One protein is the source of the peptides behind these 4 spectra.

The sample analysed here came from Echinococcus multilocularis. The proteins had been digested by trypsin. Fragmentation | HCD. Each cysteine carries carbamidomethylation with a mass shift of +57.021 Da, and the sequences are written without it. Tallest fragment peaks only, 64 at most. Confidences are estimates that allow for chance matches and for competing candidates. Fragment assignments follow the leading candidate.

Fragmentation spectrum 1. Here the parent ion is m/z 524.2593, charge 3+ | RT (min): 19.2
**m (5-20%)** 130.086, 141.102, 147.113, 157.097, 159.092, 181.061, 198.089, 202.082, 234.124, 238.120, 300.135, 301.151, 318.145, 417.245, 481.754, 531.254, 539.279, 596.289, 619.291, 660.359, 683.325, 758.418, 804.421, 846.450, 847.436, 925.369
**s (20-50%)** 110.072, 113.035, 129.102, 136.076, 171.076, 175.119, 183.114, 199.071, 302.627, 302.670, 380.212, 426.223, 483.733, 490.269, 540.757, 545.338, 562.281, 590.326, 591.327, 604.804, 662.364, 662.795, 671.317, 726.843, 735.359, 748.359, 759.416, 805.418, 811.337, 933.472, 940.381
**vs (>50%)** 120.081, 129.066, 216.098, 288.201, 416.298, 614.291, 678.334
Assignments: 147.11 -> y1+ +K, 416.30 -> y3+ +IR, 545.34 -> y4+ +E, 660.36 -> y5+ +D, 490.27 -> y7++ +RY, 604.80 -> y9++ +ND, 678.33 -> y10++ +F, 735.36 -> y11++ +N, 216.10 -> b2+ +TN, 129.10 -> y1-H2O+, 130.09 -> y1-NH3+, 805.42 -> y6-H2O+, 481.75 -> y7-NH3++, 596.29 -> y9-NH3++, 726.84 -> y11-NH3++, 198.09 -> b2-H2O+, 199.07 -> b2-NH3+, 120.08 -> immonium F, 136.08 -> immonium Y
Sequence: TNFNDRYDEIRK
Conf.: confident

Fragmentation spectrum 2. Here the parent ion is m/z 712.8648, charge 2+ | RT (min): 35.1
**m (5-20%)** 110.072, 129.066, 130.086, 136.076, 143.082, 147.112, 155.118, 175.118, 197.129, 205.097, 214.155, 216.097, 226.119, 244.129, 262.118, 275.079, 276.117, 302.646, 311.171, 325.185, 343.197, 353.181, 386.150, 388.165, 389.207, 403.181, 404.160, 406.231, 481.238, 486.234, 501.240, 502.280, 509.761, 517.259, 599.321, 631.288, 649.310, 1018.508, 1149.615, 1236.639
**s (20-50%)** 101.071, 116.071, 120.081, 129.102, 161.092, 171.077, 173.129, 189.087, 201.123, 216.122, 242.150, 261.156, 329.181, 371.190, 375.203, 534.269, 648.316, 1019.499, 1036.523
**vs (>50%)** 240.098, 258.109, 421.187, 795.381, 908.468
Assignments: 147.11 -> y1+ +K, 261.16 -> y2+ +N, 421.19 -> y3+ +C, 534.27 -> y4+ +L, 648.32 -> y5+ +N, 795.38 -> y6+ +F, 908.47 -> y7+ +I, 1036.52 -> y8+ +Q, 1149.62 -> y9+ +L, 1236.64 -> y10+ +S, 189.09 -> b2+ +ST, 276.12 -> b3+ +S, 389.21 -> b4+ +L, 517.26 -> b5+ +Q, 129.10 -> y1-H2O+, 130.09 -> y1-NH3+, 244.13 -> y2-NH3+, 404.16 -> y3-NH3+, 631.29 -> y5-NH3+, 1019.50 -> y8-NH3+, 171.08 -> b2-H2O+, 258.11 -> b3-H2O+, 371.19 -> b4-H2O+, 161.09 -> a2+, 173.13 -> int SL-CO, 201.12 -> int SL, 214.16 -> int LQ-CO, 242.15 -> int LQ, 262.12 -> int FN, 275.08 -> int CN, 311.17 -> int SLQ-H2O, 329.18 -> int SLQ, 375.20 -> int IFN, 388.17 -> int NLC, 101.07 -> immonium Q, 120.08 -> immonium F
Sequence: STSLQIFNLCNK
Conf.: confident

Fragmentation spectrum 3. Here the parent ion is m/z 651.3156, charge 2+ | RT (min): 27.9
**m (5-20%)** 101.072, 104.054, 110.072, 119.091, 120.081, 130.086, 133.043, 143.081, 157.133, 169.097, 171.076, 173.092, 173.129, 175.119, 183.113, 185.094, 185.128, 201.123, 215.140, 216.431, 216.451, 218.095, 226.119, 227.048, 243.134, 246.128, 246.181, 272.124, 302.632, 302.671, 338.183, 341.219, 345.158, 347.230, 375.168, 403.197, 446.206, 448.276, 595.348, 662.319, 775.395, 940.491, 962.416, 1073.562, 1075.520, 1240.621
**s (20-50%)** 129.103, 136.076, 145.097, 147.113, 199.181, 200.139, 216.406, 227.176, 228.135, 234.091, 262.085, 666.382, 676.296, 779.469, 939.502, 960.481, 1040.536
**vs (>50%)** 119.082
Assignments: 147.11 -> y1+ +K, 246.18 -> y2+ +V, 347.23 -> y3+ +T, 448.28 -> y4+ +T, 595.35 -> y5+ +F, 666.38 -> y6+ +A, 779.47 -> y7+ +L, 939.50 -> y8+ +C, 1040.54 -> y9+ +T, 262.09 -> b2+ +TC, 129.10 -> y1-H2O+, 130.09 -> y1-NH3+, 234.09 -> a2+, 345.16 -> int CLA, 375.17 -> int TCL, 446.21 -> int TCLA, 120.08 -> immonium F, 133.04 -> immonium C(cam)
Sequence: TCTCLAFTTVK
Conf.: confident

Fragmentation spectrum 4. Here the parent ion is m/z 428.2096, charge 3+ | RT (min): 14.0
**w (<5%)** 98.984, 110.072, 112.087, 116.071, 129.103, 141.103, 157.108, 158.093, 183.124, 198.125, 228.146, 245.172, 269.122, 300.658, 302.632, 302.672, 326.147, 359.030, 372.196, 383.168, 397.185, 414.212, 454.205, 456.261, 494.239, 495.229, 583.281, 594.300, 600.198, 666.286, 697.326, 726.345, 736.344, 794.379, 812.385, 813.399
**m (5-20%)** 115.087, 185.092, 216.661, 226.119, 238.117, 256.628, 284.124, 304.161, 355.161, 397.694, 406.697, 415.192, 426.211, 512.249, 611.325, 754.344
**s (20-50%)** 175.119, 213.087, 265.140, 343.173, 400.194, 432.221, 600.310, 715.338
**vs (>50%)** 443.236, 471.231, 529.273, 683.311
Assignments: 175.12 -> y1+ +R, 304.16 -> y2+ +E, 432.22 -> y3+ +Q, 529.27 -> y4+ +P, 265.14 -> y4++, 600.31 -> y5+ +A, 300.66 -> y5++, 715.34 -> y6+ +D, 812.39 -> y7+ +P, 406.70 -> y7++, 228.15 -> b2+ +RA, 343.17 -> b3+ +D, 400.19 -> b4+ +G, 471.23 -> b5+ +A, 683.31 -> b7+ +PD, 754.34 -> b8+ +A, 157.11 -> y1-H2O+, 158.09 -> y1-NH3+, 414.21 -> y3-H2O+, 415.19 -> y3-NH3+, 512.25 -> y4-NH3+, 256.63 -> y4-NH3++, 583.28 -> y5-NH3+, 697.33 -> y6-H2O+, 794.38 -> y7-H2O+, 397.69 -> y7-H2O++, 326.15 -> b3-NH3+, 383.17 -> b4-NH3+, 454.21 -> b5-NH3+, 666.29 -> b7-NH3+, 736.34 -> b8-H2O+, 372.20 -> a4+, 443.24 -> a5+, 185.09 -> int PD-CO, 198.13 -> int PQ-CO, 213.09 -> int PD, 226.12 -> int PQ, 284.12 -> int APD, 355.16 -> int PQE, 112.09 -> immonium R-NH3
Sequence: RADGAPDAPQER
Conf.: confident

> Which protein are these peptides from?
60S ribosomal protein L7a (EmuJ_000887400, A0A068YD67).

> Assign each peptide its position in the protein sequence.
STSLQIFNLCNK (121-132), RADGAPDAPQER (152-163), TCTCLAFTTVK (229-239), TNFNDRYDEIRK (255-266).

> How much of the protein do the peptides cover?
47 out of 297 residues (16%).